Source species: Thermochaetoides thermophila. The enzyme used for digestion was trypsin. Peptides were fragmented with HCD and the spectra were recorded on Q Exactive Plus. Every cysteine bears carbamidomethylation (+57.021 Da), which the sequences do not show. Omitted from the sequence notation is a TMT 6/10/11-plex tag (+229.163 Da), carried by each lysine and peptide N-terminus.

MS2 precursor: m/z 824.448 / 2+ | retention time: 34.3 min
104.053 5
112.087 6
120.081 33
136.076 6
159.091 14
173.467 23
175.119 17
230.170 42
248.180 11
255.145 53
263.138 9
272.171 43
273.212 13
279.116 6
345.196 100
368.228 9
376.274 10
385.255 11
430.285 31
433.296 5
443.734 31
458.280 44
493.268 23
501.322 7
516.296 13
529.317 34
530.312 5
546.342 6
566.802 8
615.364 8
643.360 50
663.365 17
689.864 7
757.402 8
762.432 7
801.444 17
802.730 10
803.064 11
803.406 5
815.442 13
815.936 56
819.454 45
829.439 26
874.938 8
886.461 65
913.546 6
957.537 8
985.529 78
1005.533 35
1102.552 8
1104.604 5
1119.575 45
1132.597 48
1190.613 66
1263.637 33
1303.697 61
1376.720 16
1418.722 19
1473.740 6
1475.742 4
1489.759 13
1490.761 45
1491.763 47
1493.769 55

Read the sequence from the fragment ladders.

A precursor at m/z 824.448 with charge 2+ means a neutral mass of 1646.881 Da.

From the C-terminus, the y series, with water plus one proton (19.018) as its origin:
y1 175.119: +156.101 = R
y2 272.171: +97.052 = P
y3 385.255: +113.084 = L/I
y4 516.296: +131.041 = M
y5 663.365: +147.069 = F
y6 762.432: +99.067 = V
y7 819.454: +57.022 = G
y8 1005.533: +186.079 = W
y9 1119.575: +114.042 = N
y10 1190.613: +71.038 = A
y11 1303.697: +113.084 = L/I
Going from the last y ion to the whole peptide (MH+): 344.19 = D with the terminal +229.16

Take a proton (1.007) as the start and read the b series from the N-terminus:
b1 345.196: +344.189 = D with the terminal +229.16
b2 458.280: +113.084 = L/I
b3 529.317: +71.037 = A
b4 643.360: +114.043 = N
b5 829.439: +186.079 = W
b6 886.461: +57.022 = G
b7 985.529: +99.068 = V
b8 1132.597: +147.068 = F
b9 1263.637: +131.040 = M
b10 1376.720: +113.083 = L/I
Last b ion to MH+ minus water: 253.16 = perhaps P + R (order unknown)

The assignment is DIANWGVFMLPR, and calculation gives its mass as 1646.881 Da. The masses do not tell L from I, so that choice is not read from the ladders.

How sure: confident, 99%
Peak annotations: 175.119: y1 | 272.171: y2 | 385.255: y3 | 516.296: y4 | 663.365: y5 | 762.432: y6 | 819.454: y7 | 1005.533: y8 | 1119.575: y9 | 1190.613: y10 | 1303.697: y11 | 345.196: b1 | 458.280: b2 | 529.317: b3 | 643.360: b4 | 829.439: b5 | 886.461: b6 | 985.529: b7 | 1132.597: b8 | 1263.637: b9 | 1376.720: b10 | 255.145: y2-17 | 368.228: y3-17 | 1102.552: y9-17 | 430.285: a2 | 501.322: a3 | 615.364: a4 | 801.444: a5 | 957.537: a7 | 1104.604: a8 | 815.442: prec-18^2+ | 815.936: prec-17^2+ | 279.116: FM internal | 104.053: Imm-M | 112.087: Imm-R-17 | 120.081: Imm-F | 159.091: Imm-W | 230.170: tag ion